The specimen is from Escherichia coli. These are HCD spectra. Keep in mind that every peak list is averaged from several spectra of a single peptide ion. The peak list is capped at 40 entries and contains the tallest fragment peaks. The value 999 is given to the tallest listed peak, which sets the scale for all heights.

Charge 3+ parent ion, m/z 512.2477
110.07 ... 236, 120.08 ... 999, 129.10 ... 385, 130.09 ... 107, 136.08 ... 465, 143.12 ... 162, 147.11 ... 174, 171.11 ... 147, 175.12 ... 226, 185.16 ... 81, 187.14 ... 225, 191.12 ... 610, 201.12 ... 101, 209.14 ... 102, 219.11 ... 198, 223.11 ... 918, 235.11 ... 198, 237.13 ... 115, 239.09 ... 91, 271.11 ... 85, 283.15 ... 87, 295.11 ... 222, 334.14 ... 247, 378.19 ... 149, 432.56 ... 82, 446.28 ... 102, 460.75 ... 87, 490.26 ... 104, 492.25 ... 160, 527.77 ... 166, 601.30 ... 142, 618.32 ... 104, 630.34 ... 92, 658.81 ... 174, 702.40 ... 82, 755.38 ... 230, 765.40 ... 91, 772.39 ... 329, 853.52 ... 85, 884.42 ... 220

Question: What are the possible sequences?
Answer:
1. AFDFAVEHQSVER (confident)

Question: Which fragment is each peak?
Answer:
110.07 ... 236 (immonium H), 120.08 ... 999 (immonium F), 129.10 ... 385 (none), 130.09 ... 107 (none), 136.08 ... 465 (none), 143.12 ... 162 (int AV-CO), 147.11 ... 174 (none), 171.11 ... 147 (int AV), 175.12 ... 226 (y(1)), 185.16 ... 81 (none), 187.14 ... 225 (none), 191.12 ... 610 (a(2)), 201.12 ... 101 (none), 209.14 ... 102 (none), 219.11 ... 198 (b(2)), 223.11 ... 918 (none), 235.11 ... 198 (none), 237.13 ... 115 (none), 239.09 ... 91 (none), 271.11 ... 85 (none), 283.15 ... 87 (none), 295.11 ... 222 (none), 334.14 ... 247 (b(3)), 378.19 ... 149 (y(6)^2+), 432.56 ... 82 (none), 446.28 ... 102 (none), 460.75 ... 87 (none), 490.26 ... 104 (y(4)), 492.25 ... 160 (y(8)^2+), 527.77 ... 166 (y(9)^2+), 601.30 ... 142 (y(10)^2+), 618.32 ... 104 (y(5)), 630.34 ... 92 (none), 658.81 ... 174 (y(11)^2+), 702.40 ... 82 (none), 755.38 ... 230 (y(6)), 765.40 ... 91 (none), 772.39 ... 329 (none), 853.52 ... 85 (none), 884.42 ... 220 (y(7))